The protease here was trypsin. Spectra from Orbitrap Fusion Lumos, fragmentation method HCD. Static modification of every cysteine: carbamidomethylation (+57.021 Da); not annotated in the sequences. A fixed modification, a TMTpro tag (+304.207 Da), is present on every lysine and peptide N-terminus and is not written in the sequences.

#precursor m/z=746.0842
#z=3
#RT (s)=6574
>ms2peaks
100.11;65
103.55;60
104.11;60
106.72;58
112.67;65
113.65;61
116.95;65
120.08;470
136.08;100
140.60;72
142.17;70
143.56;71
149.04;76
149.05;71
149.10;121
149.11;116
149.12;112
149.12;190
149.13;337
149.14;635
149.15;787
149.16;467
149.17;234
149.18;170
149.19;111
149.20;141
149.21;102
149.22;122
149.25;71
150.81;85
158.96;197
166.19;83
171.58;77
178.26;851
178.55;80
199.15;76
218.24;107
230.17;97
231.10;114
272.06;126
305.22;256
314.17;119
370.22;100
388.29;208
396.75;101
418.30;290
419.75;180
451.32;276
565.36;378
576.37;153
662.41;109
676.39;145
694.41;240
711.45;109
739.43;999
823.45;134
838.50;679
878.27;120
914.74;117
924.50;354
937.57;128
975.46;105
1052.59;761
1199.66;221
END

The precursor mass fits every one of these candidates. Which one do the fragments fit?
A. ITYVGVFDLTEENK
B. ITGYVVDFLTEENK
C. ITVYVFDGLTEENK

B (ITGYVVDFLTEENK). Matched b and y ions: 9 for A, 12 for B and 7 for C.

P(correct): 99%
Peak identities: 120.08 immonium F, 136.08 immonium Y, 199.15 internal VV, 231.10 internal TE, 305.22 cleaved tag, 314.17 internal VVD, 418.30 b1, 451.32 y1, 565.36 y2, 576.37 b3, 676.39 y3-18, 694.41 y3, 739.43 b4, 823.45 y4, 838.50 b5, 924.50 y5, 937.57 b6, 1052.59 b7, 1199.66 b8